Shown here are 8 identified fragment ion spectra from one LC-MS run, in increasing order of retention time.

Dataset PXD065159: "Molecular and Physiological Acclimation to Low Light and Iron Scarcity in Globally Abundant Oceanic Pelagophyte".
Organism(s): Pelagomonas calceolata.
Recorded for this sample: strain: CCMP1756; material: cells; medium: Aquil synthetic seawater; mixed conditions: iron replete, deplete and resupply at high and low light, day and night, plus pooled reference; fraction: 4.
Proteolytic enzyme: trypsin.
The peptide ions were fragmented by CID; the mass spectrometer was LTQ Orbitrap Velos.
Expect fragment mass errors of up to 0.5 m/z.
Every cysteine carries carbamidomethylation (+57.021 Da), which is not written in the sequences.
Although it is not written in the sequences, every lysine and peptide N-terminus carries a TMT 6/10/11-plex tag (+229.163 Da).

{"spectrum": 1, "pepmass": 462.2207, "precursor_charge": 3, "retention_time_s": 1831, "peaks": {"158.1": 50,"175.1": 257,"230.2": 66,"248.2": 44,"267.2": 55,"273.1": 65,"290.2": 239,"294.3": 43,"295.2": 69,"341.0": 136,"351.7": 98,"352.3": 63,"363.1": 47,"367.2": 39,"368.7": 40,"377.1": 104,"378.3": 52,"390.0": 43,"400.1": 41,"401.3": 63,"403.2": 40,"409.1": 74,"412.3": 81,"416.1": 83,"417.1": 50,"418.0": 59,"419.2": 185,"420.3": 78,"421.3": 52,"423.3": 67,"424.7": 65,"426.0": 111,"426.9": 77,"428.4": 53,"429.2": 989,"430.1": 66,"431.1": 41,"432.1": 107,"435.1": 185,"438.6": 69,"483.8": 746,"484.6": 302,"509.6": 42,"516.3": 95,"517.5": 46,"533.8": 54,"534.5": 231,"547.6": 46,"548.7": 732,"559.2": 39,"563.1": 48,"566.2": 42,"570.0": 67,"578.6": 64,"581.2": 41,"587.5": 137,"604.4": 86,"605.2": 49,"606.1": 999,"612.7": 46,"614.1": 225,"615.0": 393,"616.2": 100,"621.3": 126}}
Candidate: FRACSDEDR, probability 0.99
Calculated mass: 1383.6404 Da
Explained peaks: 175.1 -> y_1; 290.2 -> y_2; 377.1 -> b_1; 419.2 -> y_3; 483.8 -> b_6(2+); 516.3 -> b_2-NH3 or y_4-H2O; 548.7 -> b_7(2+); 604.4 -> b_3; 606.1 -> b_8(2+); 621.3 -> y_5

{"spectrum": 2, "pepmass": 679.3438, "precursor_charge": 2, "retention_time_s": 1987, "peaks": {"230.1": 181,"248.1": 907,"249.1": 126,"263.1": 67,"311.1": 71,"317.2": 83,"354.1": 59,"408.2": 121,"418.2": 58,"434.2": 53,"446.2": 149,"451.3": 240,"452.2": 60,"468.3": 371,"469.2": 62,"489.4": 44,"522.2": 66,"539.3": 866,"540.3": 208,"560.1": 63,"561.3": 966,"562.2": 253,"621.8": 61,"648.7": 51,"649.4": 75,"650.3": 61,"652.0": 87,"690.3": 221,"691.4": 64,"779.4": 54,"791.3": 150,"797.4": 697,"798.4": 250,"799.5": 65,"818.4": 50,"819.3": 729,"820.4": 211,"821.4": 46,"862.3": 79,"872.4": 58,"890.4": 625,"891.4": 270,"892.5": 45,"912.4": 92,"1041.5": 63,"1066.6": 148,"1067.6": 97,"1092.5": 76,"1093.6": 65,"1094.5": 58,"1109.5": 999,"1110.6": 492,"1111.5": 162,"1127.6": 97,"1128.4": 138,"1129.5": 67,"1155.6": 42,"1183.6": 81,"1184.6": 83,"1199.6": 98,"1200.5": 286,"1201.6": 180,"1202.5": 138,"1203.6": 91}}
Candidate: SEDEEAPPVR, probability 0.99
Calculated mass: 1356.6724 Da
Species: Pelagomonas calceolata
Explained peaks: 317.2 -> b_1; 354.1 -> y_3-NH3; 418.2 -> a_2; 446.2 -> b_2; 451.3 -> y_4-NH3; 452.2 -> y_4-NH3 isotope; 468.3 -> y_4; 469.2 -> y_4 isotope; 522.2 -> y_5-NH3; 539.3 -> y_5; 540.3 -> y_5 isotope; 561.3 -> b_3; 562.2 -> b_3 isotope; 690.3 -> b_4; 691.4 -> b_4 isotope; 779.4 -> y_7-H2O; 791.3 -> a_5; 797.4 -> y_7; 798.4 -> y_7 isotope; 819.3 -> b_5; 820.4 -> b_5 isotope; 862.3 -> a_6; 872.4 -> b_6-H2O; 890.4 -> b_6; 891.4 -> b_6 isotope; 912.4 -> y_8; 1041.5 -> y_9; 1066.6 -> b_8-H2O; 1067.6 -> b_8-H2O isotope; 1155.6 -> a_9; 1183.6 -> b_9

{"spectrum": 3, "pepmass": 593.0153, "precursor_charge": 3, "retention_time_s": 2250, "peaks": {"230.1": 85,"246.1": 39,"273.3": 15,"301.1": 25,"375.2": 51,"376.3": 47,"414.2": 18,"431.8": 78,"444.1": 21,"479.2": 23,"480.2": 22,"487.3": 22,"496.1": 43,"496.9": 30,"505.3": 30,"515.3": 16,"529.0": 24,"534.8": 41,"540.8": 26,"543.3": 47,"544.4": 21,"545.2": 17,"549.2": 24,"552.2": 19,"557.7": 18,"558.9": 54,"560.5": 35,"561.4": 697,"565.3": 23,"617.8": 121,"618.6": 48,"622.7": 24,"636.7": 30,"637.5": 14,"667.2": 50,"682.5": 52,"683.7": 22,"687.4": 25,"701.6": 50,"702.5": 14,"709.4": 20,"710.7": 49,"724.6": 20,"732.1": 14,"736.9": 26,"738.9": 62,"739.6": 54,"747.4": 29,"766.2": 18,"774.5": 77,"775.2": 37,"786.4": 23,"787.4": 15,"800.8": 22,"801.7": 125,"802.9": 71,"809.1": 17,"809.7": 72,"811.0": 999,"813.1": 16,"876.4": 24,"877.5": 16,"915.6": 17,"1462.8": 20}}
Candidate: ALEGGEEKEK, probability 0.90
Calculated mass: 1776.0238 Da
Explained peaks: 301.1 -> b_1; 431.8 -> y_3(2+); 505.3 -> y_2; 543.3 -> b_3; 544.4 -> b_3 isotope; 617.8 -> y_7(2+); 682.5 -> y_8(2+); 701.6 -> b_9(2+); 738.9 -> y_9(2+); 786.4 -> b_6; 787.4 -> b_6 isotope

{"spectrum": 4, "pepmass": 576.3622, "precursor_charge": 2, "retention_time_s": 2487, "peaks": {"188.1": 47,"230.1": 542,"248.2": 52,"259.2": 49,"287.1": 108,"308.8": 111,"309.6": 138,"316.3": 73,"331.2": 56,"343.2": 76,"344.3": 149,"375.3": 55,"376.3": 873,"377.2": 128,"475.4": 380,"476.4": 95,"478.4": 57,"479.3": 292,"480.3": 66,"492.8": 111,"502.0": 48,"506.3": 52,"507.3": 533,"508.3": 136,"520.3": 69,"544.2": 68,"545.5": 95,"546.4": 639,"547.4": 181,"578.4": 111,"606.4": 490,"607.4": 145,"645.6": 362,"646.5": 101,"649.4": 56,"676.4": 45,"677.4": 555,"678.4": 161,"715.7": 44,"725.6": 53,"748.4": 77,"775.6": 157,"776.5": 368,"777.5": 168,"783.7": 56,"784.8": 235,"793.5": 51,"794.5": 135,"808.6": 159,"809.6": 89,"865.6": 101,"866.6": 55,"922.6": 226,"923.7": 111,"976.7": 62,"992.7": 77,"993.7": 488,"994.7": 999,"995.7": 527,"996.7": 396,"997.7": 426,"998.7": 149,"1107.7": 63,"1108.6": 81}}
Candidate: GGYVAVK, probability 0.99
Calculated mass: 1150.7116 Da
Explained peaks: 259.2 -> a_1; 287.1 -> b_1; 316.3 -> a_2; 344.3 -> b_2; 376.3 -> y_1; 377.2 -> y_1 isotope; 475.4 -> y_2; 476.4 -> y_2 isotope; 479.3 -> a_3; 507.3 -> b_3; 508.3 -> b_3 isotope; 546.4 -> y_3; 547.4 -> y_3 isotope; 578.4 -> a_4; 606.4 -> b_4; 607.4 -> b_4 isotope; 645.6 -> y_4; 646.5 -> y_4 isotope; 649.4 -> a_5; 677.4 -> b_5; 678.4 -> b_5 isotope; 776.5 -> b_6; 777.5 -> b_6 isotope; 808.6 -> y_5; 809.6 -> y_5 isotope; 865.6 -> y_6; 866.6 -> y_6 isotope

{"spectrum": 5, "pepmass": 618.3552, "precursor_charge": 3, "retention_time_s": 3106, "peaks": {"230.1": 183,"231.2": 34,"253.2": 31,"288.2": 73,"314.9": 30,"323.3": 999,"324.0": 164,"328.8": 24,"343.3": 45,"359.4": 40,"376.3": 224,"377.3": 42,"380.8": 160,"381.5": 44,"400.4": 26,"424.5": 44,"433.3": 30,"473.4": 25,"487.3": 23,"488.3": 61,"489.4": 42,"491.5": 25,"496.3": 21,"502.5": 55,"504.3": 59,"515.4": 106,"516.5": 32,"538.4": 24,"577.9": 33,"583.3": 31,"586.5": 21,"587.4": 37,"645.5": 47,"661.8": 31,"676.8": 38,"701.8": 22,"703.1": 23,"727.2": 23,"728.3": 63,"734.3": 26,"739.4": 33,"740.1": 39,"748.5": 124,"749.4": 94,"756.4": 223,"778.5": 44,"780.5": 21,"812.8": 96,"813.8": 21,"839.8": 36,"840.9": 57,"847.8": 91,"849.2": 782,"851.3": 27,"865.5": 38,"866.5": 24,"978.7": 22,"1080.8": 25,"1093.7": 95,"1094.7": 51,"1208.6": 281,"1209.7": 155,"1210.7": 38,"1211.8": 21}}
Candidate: LGTNYSLDDIRK, probability 0.99
Calculated mass: 1852.0460 Da
Explained peaks: 323.3 -> y_3(2+); 343.3 -> b_1; 376.3 -> y_1; 377.3 -> y_1 isotope; 380.8 -> y_4(2+); 400.4 -> b_2; 433.3 -> b_6(2+); 473.4 -> a_3; 515.4 -> y_2-NH3; 516.5 -> y_2-NH3 isotope; 587.4 -> a_4; 645.5 -> y_3; 739.4 -> b_11(2+); 778.5 -> b_5; 865.5 -> b_6; 866.5 -> b_6 isotope; 978.7 -> b_7; 1093.7 -> b_8; 1094.7 -> b_8 isotope; 1208.6 -> b_9; 1209.7 -> b_9 isotope

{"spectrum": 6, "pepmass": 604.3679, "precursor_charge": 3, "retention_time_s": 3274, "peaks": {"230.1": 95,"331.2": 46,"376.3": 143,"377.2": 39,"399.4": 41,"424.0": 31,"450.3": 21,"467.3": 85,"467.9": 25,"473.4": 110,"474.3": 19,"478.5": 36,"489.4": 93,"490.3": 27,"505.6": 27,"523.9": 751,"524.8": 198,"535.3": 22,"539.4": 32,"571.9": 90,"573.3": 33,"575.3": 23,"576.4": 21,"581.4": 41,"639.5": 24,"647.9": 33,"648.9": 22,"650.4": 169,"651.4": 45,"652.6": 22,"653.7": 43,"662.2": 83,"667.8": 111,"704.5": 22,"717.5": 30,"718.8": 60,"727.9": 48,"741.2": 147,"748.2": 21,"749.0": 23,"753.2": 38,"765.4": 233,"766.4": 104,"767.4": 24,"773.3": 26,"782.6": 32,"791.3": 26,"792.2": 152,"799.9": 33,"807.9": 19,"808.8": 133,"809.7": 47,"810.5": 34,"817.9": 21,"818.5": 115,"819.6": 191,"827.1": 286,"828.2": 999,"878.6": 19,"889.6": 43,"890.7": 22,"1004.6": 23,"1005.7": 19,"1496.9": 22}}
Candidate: TFGDDISKLK, probability 0.99
Calculated mass: 1810.0809 Da
Species: Pelagomonas calceolata
Explained peaks: 331.2 -> b_1; 376.3 -> y_1; 377.2 -> y_1 isotope; 424.0 -> y_3(2+); 450.3 -> a_2; 467.3 -> y_4(2+); 489.4 -> y_2; 490.3 -> y_2 isotope; 523.9 -> y_5(2+); 535.3 -> b_3; 581.4 -> y_6(2+); 650.4 -> b_4; 651.4 -> b_4 isotope; 662.2 -> b_8(2+); 667.8 -> y_8(2+); 741.2 -> y_9(2+); 765.4 -> b_5; 766.4 -> b_5 isotope; 878.6 -> b_6

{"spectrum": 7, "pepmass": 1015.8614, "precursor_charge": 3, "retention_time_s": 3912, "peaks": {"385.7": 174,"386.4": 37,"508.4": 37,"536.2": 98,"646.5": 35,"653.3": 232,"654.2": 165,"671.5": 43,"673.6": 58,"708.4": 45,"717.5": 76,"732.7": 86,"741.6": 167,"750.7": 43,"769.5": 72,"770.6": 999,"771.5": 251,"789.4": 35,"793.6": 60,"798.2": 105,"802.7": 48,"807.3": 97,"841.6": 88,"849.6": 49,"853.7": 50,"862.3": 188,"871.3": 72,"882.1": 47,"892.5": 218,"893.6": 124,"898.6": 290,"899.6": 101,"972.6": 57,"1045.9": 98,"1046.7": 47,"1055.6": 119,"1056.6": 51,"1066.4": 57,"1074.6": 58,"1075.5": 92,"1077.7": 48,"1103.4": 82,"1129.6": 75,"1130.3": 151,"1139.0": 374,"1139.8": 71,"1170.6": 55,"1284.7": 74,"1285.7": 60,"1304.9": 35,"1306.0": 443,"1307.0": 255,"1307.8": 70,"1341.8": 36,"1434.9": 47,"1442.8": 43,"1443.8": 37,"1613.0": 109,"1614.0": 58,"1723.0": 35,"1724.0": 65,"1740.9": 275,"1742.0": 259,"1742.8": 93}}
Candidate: QNSSFVYDNGTGLQPYFGAPPSKI, probability 0.99
Calculated mass: 3044.5649 Da
Species: Pelagomonas calceolata
Explained peaks: 385.7 -> y_5(2+); 646.5 -> b_4; 653.3 -> y_10(2+); 673.6 -> y_4; 717.5 -> y_11(2+); 741.6 -> b_12-H2O(2+); 770.6 -> y_5; 771.5 -> y_5 isotope; 798.2 -> b_13-H2O(2+); 802.7 -> y_13(2+); 807.3 -> b_13(2+); 841.6 -> y_6; 862.3 -> b_14-H2O(2+); 892.5 -> b_6; 893.6 -> b_6 isotope; 898.6 -> y_7; 899.6 -> y_7 isotope; 1045.9 -> y_8; 1046.7 -> y_8 isotope; 1055.6 -> b_7; 1056.6 -> b_7 isotope; 1074.6 -> b_17(2+); 1077.7 -> y_18(2+); 1103.4 -> b_18(2+); 1129.6 -> b_19-H2O(2+); 1139.0 -> b_19(2+); 1170.6 -> b_8; 1284.7 -> b_9; 1285.7 -> b_9 isotope; 1306.0 -> y_10; 1307.0 -> y_10 isotope; 1442.8 -> b_11; 1443.8 -> b_11 isotope; 1613.0 -> b_13; 1614.0 -> b_13 isotope; 1740.9 -> b_14; 1742.0 -> b_14 isotope

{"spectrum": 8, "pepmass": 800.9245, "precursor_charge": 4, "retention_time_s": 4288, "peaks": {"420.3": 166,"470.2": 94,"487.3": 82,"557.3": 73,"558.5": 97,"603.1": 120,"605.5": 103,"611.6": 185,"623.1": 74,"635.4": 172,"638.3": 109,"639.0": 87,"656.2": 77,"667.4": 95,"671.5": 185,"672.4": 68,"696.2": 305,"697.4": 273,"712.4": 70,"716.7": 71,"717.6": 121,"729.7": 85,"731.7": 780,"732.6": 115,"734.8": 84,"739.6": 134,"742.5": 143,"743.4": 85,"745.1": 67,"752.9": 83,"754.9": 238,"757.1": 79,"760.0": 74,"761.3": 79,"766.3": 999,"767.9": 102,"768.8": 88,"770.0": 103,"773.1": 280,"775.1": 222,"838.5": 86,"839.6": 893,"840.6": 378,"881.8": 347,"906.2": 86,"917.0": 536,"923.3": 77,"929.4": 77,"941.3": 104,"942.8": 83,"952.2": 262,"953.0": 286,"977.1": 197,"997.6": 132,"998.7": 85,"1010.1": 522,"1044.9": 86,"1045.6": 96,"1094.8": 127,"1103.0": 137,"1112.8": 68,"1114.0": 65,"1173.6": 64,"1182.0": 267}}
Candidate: ADALALLLGHADASPDAADADGTPALAAAAVR, probability 0.99
Calculated mass: 3199.6676 Da
Species: Pelagomonas calceolata
Explained peaks: 420.3 -> y_9(2+); 487.3 -> b_3 or y_5; 558.5 -> y_6; 603.1 -> b_10(2+); 671.5 -> y_7 or b_5; 696.2 -> b_12(2+); 731.7 -> b_13(2+); 742.5 -> y_8; 743.4 -> y_8 isotope; 775.1 -> b_14(2+); 839.6 -> y_9; 840.6 -> y_9 isotope; 906.2 -> y_20(2+); 929.4 -> y_30(3+); 952.2 -> b_18(2+); 997.6 -> y_11; 998.7 -> y_11 isotope; 1112.8 -> y_12; 1182.0 -> b_23(2+)